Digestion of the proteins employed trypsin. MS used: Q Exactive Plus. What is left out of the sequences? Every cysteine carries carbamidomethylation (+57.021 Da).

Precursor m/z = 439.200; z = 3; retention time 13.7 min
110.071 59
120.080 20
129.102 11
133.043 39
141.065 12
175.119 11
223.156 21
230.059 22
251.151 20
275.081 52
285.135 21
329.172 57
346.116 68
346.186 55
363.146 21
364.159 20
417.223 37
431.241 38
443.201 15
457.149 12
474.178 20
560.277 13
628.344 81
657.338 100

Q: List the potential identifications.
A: CNAQANPEHFK
Certainty: secure

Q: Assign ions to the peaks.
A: {"y5": 657.338, "b3": 346.116, "H immonium": 110.071, "y5^2": 329.172, "b2": 275.081, "a1": 133.043, "y3": 431.241, "int. HF": 285.135, "int. PEH": 364.159, "b4": 474.178, "F immonium": 120.080, "y4": 560.277, "b4-NH3": 457.149, "y1-H2O": 129.102}

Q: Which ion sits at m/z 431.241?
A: Ion y3 is the peak at m/z 431.241: the last 3 residues (HFK), charge 1+.